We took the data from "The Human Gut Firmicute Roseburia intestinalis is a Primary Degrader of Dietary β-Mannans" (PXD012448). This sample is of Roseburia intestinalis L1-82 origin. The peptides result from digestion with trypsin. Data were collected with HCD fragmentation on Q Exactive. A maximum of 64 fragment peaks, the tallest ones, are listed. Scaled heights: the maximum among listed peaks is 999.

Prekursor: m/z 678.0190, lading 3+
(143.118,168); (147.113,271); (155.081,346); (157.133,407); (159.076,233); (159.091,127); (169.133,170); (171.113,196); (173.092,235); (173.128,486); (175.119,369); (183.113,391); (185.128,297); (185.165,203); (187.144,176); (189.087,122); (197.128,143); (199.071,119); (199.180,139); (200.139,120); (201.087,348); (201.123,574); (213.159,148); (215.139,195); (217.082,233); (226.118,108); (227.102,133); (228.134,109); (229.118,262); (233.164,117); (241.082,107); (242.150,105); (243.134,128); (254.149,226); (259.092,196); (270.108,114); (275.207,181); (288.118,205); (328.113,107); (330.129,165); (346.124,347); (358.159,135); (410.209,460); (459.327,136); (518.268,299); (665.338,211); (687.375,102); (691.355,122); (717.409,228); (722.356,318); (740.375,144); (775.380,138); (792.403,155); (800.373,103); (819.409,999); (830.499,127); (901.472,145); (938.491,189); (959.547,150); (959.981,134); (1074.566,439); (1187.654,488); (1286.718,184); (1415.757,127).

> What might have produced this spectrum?
ISAESEEVLDEIEEALKK
Conf.: confident, 99%

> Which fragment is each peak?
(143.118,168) [?]; (147.113,271) [y1]; (155.081,346) [?]; (157.133,407) [?]; (159.076,233) [?]; (159.091,127) [?]; (169.133,170) [?]; (171.113,196) [?]; (173.092,235) [?]; (173.128,486) [a2]; (175.119,369) [?]; (183.113,391) [b2-H2O]; (185.128,297) [?]; (185.165,203) [?]; (187.144,176) [?]; (189.087,122) [?]; (197.128,143) [?]; (199.071,119) [?]; (199.180,139) [?]; (200.139,120) [?]; (201.087,348) [?]; (201.123,574) [b2]; (213.159,148) [?]; (215.139,195) [?]; (217.082,233) [?]; (226.118,108) [?]; (227.102,133) [?]; (228.134,109) [?]; (229.118,262) [?]; (233.164,117) [?]; (241.082,107) [?]; (242.150,105) [?]; (243.134,128) [?]; (254.149,226) [b3-H2O]; (259.092,196) [?]; (270.108,114) [internal-SAE-H2O]; (275.207,181) [y2]; (288.118,205) [internal-SAE]; (328.113,107) [internal-ESE-H2O]; (330.129,165) [internal-EEA]; (346.124,347) [internal-ESE]; (358.159,135) [internal-EEV]; (410.209,460) [?]; (459.327,136) [y4]; (518.268,299) [?]; (665.338,211) [?]; (687.375,102) [?]; (691.355,122) [?]; (717.409,228) [y6]; (722.356,318) [?]; (740.375,144) [?]; (775.380,138) [?]; (792.403,155) [?]; (800.373,103) [?]; (819.409,999) [?]; (830.499,127) [y7]; (901.472,145) [?]; (938.491,189) [?]; (959.547,150) [y8]; (959.981,134) [y17²⁺]; (1074.566,439) [y9]; (1187.654,488) [y10]; (1286.718,184) [y11]; (1415.757,127) [y12].

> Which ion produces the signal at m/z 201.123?
For m/z 201.123, the assignment is b2: the first 2 residues (IS), charge 1+.